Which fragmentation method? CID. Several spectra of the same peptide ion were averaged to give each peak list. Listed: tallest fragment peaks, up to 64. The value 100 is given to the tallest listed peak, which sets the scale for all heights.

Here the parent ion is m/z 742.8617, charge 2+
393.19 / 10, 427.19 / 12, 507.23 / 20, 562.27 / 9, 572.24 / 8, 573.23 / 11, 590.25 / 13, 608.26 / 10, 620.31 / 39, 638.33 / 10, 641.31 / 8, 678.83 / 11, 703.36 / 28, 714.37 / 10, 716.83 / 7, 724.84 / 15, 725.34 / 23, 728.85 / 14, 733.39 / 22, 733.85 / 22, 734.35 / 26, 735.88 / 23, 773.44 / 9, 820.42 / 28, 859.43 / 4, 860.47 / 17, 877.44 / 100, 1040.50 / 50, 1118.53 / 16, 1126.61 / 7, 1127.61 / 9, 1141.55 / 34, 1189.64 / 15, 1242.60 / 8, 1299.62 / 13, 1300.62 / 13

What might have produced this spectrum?
  GQGTTYGSILNSMR, almost certain, 99%

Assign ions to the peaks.
y8 (877.44) | y9 (1040.50) | y5 (620.31) | y10 (1141.55) | y7 (820.42) | parent-NH3++ (734.35) | y6 (733.39) | parent-H2O++ (733.85) | y4 (507.23) | b6-H2O (590.25) | y12 M+1 (1300.62) | y12 (1299.62) | b5-H2O (427.19) | y3 (393.19) | b6 (608.26) | y12-H2O++ (641.31) | y11 (1242.60) | y8-H2O (859.43)

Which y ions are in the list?
y3, y4, y5, y6, y7, y8, y9, y10, y11 and y12.